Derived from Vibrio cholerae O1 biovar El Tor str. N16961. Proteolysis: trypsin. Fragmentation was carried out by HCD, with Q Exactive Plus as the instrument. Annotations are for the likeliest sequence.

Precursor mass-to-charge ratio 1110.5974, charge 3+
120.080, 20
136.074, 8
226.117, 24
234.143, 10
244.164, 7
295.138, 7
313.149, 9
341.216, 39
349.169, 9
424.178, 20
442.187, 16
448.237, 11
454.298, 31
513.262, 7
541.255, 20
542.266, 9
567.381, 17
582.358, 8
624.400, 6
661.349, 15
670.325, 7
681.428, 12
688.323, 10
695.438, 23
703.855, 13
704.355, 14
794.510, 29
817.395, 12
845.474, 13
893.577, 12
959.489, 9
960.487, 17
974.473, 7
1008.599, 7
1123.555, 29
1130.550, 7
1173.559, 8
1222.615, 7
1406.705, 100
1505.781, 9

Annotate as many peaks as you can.
234.14 y2; 349.17 y3; 448.24 y4; 661.35 y6; 845.47 y8; 960.49 y9; 1123.56 y10; 1222.62 y11; 1406.71 y13; 703.86 y13++; 1505.78 y14; 341.22 b3; 454.30 b4; 567.38 b5; 624.40 b6; 695.44 b7; 794.51 b8; 893.58 b9; 1008.60 b10; 226.12 internal PQ; 295.14 internal PQS-H2O; 313.15 internal PQS; 442.19 internal PQSE; 541.26 internal PQSEV; 120.08 immonium F; 136.07 immonium Y; 704.36 y13++ M+1

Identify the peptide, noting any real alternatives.
IVQIIGAVVDVEFPQSEVPSVYDALNVVDSK, probability 90%

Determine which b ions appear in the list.
b3, b4, b5, b6, b7, b8, b9 and b10.

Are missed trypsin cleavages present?
Zero missed sites.

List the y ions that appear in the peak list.
y2, y3, y4, y6, y8, y9, y10, y11, y13 and y14.

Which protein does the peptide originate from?
ATP synthase subunit beta (atpD, Q9KNH5), residues 6 to 36.